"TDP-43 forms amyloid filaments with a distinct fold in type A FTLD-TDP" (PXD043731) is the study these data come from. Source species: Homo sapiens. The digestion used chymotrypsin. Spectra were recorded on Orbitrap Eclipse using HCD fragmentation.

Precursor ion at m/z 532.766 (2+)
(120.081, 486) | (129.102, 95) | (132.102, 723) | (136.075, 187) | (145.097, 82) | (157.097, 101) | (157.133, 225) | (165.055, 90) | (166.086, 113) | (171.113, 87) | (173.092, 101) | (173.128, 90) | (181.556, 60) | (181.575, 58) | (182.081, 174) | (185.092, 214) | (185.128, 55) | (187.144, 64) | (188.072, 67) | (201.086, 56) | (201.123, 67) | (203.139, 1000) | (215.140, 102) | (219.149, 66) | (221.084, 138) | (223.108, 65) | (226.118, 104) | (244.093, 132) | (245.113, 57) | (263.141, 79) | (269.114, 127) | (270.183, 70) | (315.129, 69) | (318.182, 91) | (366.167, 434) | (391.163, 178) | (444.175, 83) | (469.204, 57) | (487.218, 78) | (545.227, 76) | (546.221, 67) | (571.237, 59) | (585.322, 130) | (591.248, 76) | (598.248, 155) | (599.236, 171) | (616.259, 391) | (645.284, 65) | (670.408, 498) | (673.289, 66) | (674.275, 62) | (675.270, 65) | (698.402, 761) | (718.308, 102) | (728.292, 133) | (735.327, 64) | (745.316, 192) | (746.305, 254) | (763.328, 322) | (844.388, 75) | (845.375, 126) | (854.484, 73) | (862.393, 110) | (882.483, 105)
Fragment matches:
F immonium 120.08
y1 132.10
a2 145.10
internal-VA 171.11
b2 173.09
y2-H2O 185.13
internal-AE 201.09
y2 203.14
b3-H2O 226.12
internal-EN 244.09
internal-AEN 315.13
internal-FVA 318.18
internal-NEF 391.16
internal-AENE 444.18
b5-H2O 469.20
b5 487.22
b6-H2O 598.25
b6-NH3 599.24
b6 616.26
a7 735.33
b7-H2O 745.32
b7-NH3 746.31
b7 763.33
b8-H2O 844.39
b8-NH3 845.38
b8 862.39
Candidate sequences: {"TAAENEFVAL": "70%", "ATAENEFVAL": "15%"}
The fragments do not clearly separate these candidates.
Measured neutral mass: 1063.517 Da